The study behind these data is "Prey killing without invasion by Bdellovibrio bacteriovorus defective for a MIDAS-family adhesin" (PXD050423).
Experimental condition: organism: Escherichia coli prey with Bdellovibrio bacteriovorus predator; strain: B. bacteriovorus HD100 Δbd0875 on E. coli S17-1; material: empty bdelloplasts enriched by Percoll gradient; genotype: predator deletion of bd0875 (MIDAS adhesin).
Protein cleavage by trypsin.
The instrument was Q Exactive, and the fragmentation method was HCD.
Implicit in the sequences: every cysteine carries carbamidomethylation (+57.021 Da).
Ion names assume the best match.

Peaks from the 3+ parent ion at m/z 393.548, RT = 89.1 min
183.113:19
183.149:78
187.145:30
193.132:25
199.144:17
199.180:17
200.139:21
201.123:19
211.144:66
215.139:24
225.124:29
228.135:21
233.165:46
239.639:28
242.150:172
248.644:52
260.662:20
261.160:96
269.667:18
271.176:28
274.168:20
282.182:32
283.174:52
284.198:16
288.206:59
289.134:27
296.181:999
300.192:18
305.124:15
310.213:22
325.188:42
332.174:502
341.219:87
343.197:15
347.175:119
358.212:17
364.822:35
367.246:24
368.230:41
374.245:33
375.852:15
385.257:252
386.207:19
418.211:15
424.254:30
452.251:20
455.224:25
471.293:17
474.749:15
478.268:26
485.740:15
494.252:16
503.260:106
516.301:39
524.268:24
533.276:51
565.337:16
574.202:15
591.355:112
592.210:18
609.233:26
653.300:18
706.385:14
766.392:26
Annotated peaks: y2 +LR = 288.21, y3 +P = 385.26, y3++ = 193.13, y4 +M = 516.30, y9++ = 533.28, b3 +IGL = 284.20, y2-NH3 = 271.18, y3-H2O = 367.25, y3-NH3 = 368.23, y9-H2O++ = 524.27
Likeliest peptide: IGLLLDMPLR plus a calcium ion in place of two protons (+37.947 Da), site not determined
How sure: 0.40
Alternative assignments: none
Neutral mass: 1177.622 Da